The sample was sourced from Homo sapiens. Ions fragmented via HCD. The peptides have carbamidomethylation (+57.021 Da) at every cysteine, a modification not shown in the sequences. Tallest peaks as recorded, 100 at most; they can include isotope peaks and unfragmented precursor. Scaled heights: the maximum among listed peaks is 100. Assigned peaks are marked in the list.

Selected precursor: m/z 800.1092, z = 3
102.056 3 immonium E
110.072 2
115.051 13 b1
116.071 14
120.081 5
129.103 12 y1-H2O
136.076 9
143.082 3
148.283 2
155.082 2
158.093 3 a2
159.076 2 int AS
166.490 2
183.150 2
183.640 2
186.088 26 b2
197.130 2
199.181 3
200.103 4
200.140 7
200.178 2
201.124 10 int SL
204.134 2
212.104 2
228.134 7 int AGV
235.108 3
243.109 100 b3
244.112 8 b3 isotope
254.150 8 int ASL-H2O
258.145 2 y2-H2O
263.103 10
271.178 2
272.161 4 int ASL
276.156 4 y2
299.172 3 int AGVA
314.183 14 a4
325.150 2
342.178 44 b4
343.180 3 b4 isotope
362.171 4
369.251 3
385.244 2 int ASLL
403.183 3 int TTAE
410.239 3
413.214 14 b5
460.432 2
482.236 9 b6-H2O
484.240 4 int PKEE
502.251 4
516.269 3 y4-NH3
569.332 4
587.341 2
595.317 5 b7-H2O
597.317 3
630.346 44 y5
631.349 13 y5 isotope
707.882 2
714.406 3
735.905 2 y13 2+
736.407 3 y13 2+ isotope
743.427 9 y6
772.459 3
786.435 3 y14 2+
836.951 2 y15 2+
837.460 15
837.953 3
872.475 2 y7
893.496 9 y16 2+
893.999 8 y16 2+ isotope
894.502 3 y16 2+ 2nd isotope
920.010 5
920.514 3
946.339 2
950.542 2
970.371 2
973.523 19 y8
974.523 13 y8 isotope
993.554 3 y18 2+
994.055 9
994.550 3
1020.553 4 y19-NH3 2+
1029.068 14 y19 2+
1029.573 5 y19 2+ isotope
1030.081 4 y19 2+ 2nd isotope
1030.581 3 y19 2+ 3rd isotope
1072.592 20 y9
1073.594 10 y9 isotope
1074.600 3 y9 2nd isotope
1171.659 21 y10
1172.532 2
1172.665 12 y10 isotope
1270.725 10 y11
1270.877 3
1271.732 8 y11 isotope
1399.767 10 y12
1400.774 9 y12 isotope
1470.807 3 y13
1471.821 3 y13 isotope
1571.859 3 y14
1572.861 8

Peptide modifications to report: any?
Yes. Mods: carbamylation on the N-terminus.

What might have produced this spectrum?
1. [+43.0058]-AAGVASLLTTAEVVVTEIPKEEK [0.99]

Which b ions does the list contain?
b1, b2, b3, b4 and b5.

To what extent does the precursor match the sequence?
The calculated m/z comes out at 800.1074, for an error of +2.3 ppm.

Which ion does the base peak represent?
m/z 243.109 is due to b3, that is, the first 3 residues (AAG), charge 1+.

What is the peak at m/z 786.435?
m/z 786.435 is labelled y14 2+, which refers to the last 14 residues (TAEVVVTEIPKEEK), charge 2+.